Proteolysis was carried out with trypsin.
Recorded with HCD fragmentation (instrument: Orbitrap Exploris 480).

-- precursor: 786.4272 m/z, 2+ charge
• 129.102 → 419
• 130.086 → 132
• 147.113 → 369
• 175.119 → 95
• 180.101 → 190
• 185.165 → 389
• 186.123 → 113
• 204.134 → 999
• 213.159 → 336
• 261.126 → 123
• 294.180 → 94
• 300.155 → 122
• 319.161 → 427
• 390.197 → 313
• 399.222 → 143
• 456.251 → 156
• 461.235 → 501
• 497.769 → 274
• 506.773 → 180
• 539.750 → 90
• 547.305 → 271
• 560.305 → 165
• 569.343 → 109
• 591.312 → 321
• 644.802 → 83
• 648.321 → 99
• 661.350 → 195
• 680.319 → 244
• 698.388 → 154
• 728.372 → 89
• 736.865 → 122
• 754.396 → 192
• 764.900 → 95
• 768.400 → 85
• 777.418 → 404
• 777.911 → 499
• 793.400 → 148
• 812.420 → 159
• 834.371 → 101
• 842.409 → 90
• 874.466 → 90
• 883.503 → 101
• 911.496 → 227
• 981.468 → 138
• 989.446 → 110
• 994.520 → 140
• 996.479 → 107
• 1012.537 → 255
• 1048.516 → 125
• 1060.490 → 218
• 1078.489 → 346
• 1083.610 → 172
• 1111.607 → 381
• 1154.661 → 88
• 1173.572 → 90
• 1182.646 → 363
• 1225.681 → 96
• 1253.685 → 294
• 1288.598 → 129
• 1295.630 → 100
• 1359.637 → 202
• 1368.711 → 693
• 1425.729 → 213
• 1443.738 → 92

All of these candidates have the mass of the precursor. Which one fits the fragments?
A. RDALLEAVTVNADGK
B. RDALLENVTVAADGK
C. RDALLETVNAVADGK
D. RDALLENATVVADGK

Choice B (RDALLENVTVAADGK). Match counts for b and y ions: 12 for A, 20 for B, 15 for C and 13 for D.

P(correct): 0.90
Peak annotations: 129.102: y1-18, 130.086: y1-17, 147.113: y1, 186.123: y2-18, 204.134: y2, 300.155: internal DAL, 319.161: y3, 390.197: y4, 456.251: b4, 461.235: y5, 497.769: b9-18(2+), 506.773: b9(2+), 547.305: b10-18(2+), 560.305: y6, 569.343: b5, 661.350: y7, 698.388: b6, 777.418: parent-18(2+), 777.911: parent-17(2+), 812.420: b7, 874.466: y9, 883.503: a8, 911.496: b8, 994.520: b9-18, 1012.537: b9, 1083.610: a10, 1111.607: b10, 1182.646: b11, 1225.681: a12, 1253.685: b12, 1368.711: b13, 1425.729: b14
Likely also present: VLADLAM[+15.9949]NHPEAFK (2+, m/z 786.40): 213.159: b2, 294.180: y2, 399.222: b4, 591.312: y5, 728.372: y6, 842.409: y7, 989.446: y8, 1060.490: y9, 1173.572: y10, 1288.598: y11, 1359.637: y12